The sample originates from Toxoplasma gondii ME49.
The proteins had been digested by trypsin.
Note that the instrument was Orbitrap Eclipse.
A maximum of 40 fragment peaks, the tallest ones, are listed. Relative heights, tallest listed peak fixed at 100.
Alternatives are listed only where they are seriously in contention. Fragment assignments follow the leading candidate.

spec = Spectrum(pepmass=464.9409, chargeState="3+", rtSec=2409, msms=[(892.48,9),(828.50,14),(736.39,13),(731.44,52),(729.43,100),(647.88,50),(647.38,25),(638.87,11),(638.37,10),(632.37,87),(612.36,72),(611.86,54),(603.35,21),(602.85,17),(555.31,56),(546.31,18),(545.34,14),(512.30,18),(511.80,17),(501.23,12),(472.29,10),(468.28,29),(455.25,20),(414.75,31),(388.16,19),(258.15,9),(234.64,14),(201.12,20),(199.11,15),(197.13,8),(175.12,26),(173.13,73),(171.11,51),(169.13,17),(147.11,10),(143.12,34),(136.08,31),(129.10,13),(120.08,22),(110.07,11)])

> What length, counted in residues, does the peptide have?
Residues: 13.

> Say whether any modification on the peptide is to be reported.
No, nothing to report.

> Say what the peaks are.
[(612.36, "y11(2+) M+1"), (555.31, "y10(2+)"), (611.86, "y11(2+)"), (171.11, "b2"), (143.12, "a2"), (468.28, "y3"), (175.12, "y1"), (647.38, "y12(2+)"), (603.35, "y11-H2O(2+) M+1"), (455.25, "y8(2+)"), (546.31, "y10-H2O(2+)"), (512.30, "y9(2+) M+1"), (511.80, "y9(2+)"), (602.85, "y11-H2O(2+)"), (234.64, "y3(2+)"), (736.39, "y6-NH3"), (110.07, "imm(H)"), (638.87, "y12-NH3(2+)"), (638.37, "y12-H2O(2+)"), (892.48, "y8-NH3")]

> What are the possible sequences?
{"VALSIGVAVDHRR": 0.99}
Further peaks fit a co-eluting peptide: TVGSLLSPR [z=2] - b2 201.12, b3 258.15, y4 472.29, y7 729.43, y8 828.50